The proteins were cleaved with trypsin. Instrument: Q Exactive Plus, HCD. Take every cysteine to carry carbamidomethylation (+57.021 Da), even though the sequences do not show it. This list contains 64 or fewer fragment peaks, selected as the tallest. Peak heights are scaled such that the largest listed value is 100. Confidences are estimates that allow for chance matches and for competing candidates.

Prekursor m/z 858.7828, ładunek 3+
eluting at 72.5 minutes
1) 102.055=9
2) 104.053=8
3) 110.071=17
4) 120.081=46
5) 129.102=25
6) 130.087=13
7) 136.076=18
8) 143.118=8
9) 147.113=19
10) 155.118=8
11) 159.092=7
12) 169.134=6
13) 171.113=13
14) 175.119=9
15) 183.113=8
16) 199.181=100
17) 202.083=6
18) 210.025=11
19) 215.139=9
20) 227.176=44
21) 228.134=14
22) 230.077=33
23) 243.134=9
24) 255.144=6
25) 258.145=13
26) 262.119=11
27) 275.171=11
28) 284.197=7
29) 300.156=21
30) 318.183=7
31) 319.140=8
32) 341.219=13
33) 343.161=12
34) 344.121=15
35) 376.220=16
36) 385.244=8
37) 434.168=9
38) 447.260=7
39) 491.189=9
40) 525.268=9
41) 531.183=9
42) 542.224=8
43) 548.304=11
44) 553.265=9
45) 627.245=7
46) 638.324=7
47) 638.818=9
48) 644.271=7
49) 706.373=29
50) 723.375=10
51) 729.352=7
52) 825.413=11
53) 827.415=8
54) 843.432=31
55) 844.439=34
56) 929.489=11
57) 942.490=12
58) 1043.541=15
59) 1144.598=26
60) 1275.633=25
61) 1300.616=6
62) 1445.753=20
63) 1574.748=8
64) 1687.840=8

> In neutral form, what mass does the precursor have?
Taking the proton mass 1.00728 off the m/z and then multiplying by 3 gives 2573.327 Da.

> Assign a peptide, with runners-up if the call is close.
ILNDNFGILEGLMTTVHSATATQK
Probability: 99%
Runners-up: n/a

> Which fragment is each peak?
147.113  y1+
275.171  y2+
376.220  y3+
447.260  y4+
548.304  y5+
706.373  y7+
843.432  y8+
1043.541  y10+
1144.598  y11+
1275.633  y12+
638.324  y12++
1445.753  y14+
723.375  y14++
844.439  y16++
929.489  y18++
227.176  b2+
341.219  b3+
129.102  y1-H2O+
130.087  y1-NH3+
258.145  y2-NH3+
825.413  y8-H2O+
553.265  b5-NH3+
199.181  a2+
143.118  int. GI-CO
171.113  int. GI
202.083  int. ND-CO
215.139  int. LE-CO
228.134  int. LN
230.077  int. ND
243.134  int. LE
262.119  int. NF
284.197  int. GIL
300.156  int. LEG
318.183  int. FGI
319.140  int. NFG
343.161  int. LND
344.121  int. NDN
434.168  int. DNFG
491.189  int. NDNF
102.055  imm. E
104.053  imm. M
110.071  imm. H
120.081  imm. F

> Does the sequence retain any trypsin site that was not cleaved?
Missed cleavages: none.

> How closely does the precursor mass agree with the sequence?
With a calculated m/z of 858.7793, the error comes to +4.1 ppm.

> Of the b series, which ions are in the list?
b2 and b3.

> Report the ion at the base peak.
It is a2+ at m/z 199.181: the first 2 residues (IL), charge 1+, minus CO.